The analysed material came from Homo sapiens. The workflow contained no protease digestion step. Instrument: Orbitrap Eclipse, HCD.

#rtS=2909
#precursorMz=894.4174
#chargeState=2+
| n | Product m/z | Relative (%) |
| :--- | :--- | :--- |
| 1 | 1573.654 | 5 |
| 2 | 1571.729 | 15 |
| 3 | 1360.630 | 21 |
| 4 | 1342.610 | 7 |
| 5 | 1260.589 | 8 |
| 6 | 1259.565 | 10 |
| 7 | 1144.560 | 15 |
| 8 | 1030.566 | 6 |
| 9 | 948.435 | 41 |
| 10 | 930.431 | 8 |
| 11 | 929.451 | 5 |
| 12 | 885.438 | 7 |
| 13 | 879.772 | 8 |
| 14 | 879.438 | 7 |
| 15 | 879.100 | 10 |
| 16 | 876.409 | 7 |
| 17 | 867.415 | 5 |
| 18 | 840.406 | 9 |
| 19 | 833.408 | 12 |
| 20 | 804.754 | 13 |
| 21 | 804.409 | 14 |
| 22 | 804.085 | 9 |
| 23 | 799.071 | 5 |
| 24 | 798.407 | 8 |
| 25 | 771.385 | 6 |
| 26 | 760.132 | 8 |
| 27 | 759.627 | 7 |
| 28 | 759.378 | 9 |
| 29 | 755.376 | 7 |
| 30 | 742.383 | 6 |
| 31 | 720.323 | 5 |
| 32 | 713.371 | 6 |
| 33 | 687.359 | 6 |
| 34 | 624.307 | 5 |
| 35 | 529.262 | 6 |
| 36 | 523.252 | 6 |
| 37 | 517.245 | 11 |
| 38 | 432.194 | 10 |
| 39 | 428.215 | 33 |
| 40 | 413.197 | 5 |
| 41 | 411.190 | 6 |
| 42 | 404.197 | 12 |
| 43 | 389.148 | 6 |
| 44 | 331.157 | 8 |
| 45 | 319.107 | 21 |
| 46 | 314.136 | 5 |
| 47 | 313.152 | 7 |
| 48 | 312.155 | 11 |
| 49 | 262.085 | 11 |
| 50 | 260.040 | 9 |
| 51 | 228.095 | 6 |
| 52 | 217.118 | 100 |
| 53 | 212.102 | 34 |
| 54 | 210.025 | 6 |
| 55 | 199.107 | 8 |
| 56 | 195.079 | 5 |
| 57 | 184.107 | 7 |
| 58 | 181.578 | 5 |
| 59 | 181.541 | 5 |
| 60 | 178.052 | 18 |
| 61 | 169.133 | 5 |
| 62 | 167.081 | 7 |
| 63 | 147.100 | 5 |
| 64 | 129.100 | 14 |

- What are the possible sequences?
  TC[Carbamidomethyl]GIKC[Carbamidomethyl]LDPVDTPNPT (confident, 99%)

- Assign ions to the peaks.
  217.12 -> y2; 331.16 -> y3; 428.22 -> y4; 529.26 -> y5; 840.41 -> y8; 262.09 -> b2; 319.11 -> b3; 432.19 -> b4; 720.32 -> b6; 833.41 -> b7; 948.44 -> b8; 523.25 -> b9^2; 1144.56 -> b10; 1259.57 -> b11; 1360.63 -> b12; 1571.73 -> b14; 199.11 -> y2-18; 313.15 -> y3-18; 314.14 -> y3-17; 411.19 -> y4-17; 755.38 -> y14-17^2; 930.43 -> b8-18; 1342.61 -> b12-18; 404.20 -> a4; 184.11 -> internal-PN-28; 212.10 -> internal-PN; 312.16 -> internal-DPV; 389.15 -> internal-C[Carbamidomethyl]LD; 517.25 -> internal-KC[Carbamidomethyl]LD

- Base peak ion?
  Ion: y2. m/z: 217.118. Corresponds to the last 2 residues (PT), charge 1+.

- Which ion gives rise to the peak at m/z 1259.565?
  The ion b11 accounts for m/z 1259.565: the first 11 residues (TCGIKCLDPVD), charge 1+.

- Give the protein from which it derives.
  Antileukoproteinase (SLPI, P03973), residues 67 to 82.

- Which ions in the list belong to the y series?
  y2, y3, y4, y5 and y8.